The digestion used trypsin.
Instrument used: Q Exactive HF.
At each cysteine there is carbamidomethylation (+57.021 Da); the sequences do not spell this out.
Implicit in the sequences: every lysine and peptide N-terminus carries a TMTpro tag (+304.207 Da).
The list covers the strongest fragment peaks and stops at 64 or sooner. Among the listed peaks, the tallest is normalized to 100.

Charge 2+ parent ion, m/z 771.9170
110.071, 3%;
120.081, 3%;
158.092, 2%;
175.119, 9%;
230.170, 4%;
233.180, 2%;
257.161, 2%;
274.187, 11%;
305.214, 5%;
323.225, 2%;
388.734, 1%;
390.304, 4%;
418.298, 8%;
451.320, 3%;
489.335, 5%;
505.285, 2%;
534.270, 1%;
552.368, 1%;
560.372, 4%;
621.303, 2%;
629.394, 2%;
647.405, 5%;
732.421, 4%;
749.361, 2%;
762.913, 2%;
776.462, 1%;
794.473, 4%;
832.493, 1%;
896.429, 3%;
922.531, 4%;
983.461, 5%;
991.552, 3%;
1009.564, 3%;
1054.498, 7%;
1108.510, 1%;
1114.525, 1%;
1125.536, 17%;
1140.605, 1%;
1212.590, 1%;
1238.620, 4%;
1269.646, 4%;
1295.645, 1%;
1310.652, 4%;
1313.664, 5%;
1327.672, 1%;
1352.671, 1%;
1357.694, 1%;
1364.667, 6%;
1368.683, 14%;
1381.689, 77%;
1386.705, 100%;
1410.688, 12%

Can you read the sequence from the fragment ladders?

The 2+ precursor ion, m/z 771.9170, has neutral mass 1541.819 Da.

y ions in order from the C-terminus, measured from water plus a proton (19.018):
y1 175.119: +156.101 = R
y2 274.187: +99.068 = V
y4 534.270: +260.083 = a gap that fits E + M (order open)
y5 621.303: +87.033 = S
y6 749.361: +128.058 = Q
y7 896.429: +147.068 = F
y8 983.461: +87.032 = S
y9 1054.498: +71.037 = A
y10 1125.536: +71.038 = A
Difference between MH+ and the last y ion: 417.29 = L/I with the terminal +304.21

b ladder, starting at 1.007 for a proton, read from the N-terminus:
b1 418.298: +417.291 = L/I with the terminal +304.21
b2 489.335: +71.037 = A
b3 560.372: +71.037 = A
b4 647.405: +87.033 = S
b5 794.473: +147.068 = F
b6 922.531: +128.058 = Q
b7 1009.564: +87.033 = S
b8 1140.605: +131.041 = M
b9 1269.646: +129.041 = E
From the last b ion up to MH+ less water: 255.17 = a gap that fits R + V (order open)

The matched peptide reads LAASFQSMEVR and has a calculated mass of 1541.820 Da. The steps do not tell L from I, so the letters chosen there are not shown by the ladders.

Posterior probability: 0.99
Explained peaks: {"y1": 175.12, "y2": 274.19, "y4": 534.27, "y5": 621.30, "y6": 749.36, "y7": 896.43, "y8": 983.46, "y9": 1054.50, "y10": 1125.54, "b1": 418.30, "b2": 489.34, "b3": 560.37, "b4": 647.41, "b5": 794.47, "b6": 922.53, "b7": 1009.56, "b8": 1140.61, "b9": 1269.65, "y1-17": 158.09, "y2-17": 257.16, "y10-17": 1108.51, "b4-18": 629.39, "b5-18": 776.46, "b7-18": 991.55, "a1": 390.30, "prec-18^2": 762.91, "F immonium": 120.08, "cleaved tag": 305.21}